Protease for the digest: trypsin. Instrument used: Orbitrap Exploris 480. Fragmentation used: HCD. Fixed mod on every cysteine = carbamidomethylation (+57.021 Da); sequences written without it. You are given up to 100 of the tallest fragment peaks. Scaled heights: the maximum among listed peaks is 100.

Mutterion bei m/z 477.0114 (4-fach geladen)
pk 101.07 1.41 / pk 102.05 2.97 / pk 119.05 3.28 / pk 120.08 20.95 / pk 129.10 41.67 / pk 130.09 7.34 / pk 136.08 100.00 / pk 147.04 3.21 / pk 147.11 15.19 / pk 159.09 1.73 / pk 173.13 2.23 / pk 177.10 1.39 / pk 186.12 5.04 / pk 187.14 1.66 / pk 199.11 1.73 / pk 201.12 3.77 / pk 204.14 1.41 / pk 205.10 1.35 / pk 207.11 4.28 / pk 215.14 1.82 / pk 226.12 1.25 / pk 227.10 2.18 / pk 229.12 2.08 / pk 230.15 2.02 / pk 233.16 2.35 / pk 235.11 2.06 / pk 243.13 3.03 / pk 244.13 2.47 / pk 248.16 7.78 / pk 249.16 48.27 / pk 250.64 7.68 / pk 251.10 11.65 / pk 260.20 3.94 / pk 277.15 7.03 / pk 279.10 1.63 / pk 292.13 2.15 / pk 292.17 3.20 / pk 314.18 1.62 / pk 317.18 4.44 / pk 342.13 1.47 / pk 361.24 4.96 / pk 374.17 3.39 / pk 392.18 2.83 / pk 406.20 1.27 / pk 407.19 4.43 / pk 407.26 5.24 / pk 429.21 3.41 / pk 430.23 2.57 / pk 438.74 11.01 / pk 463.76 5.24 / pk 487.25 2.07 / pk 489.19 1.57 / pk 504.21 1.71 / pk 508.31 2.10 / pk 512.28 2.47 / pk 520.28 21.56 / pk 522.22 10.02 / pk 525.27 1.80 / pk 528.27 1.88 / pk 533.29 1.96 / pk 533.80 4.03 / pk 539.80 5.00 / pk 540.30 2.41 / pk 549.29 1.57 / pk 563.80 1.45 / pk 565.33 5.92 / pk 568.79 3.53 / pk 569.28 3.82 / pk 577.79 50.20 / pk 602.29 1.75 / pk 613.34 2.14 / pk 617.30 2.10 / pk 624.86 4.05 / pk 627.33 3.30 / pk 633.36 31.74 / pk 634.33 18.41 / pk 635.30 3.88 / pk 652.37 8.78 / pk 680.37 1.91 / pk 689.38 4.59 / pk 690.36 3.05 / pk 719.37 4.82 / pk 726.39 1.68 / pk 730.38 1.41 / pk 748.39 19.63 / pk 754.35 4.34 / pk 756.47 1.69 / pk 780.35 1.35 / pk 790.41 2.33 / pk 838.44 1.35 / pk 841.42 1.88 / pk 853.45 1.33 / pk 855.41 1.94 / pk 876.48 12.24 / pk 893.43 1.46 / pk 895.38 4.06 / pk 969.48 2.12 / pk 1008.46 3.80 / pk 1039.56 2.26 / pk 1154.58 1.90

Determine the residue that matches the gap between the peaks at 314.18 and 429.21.
The two peaks differ by 115.03; this matches aspartate (D), residue mass 115.03.

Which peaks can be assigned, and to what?
101.07 → imm Q
102.05 → imm E
120.08 → imm F
129.10 → y(1)-H2O
130.09 → y(1)-NH3
147.11 → y(1)
186.12 → b(2)
230.15 → y(2)-H2O
248.16 → y(2)
314.18 → b(3)
361.24 → y(3)
429.21 → b(4)
463.76 → b(8)^2+
508.31 → y(4)
512.28 → b(9)^2+
528.27 → b(5)
565.33 → y(5)
568.79 → b(10)-H2O^2+
624.86 → y(11)^2+
627.33 → b(11)^2+
652.37 → y(6)
680.37 → y(12)-H2O^2+
689.38 → y(12)^2+
690.36 → b(13)-H2O^2+

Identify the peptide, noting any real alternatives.
GKQDVEIRPMVSGFITK [confident, 99%]
Likely also present: YIDYKDPEFLK (3+), giving y(2) 260.20, b(2) 277.15, b(3) 392.18, y(3) 407.26, y(5) 633.36, y(6) 748.39, y(7) 876.48, y(9) 1154.58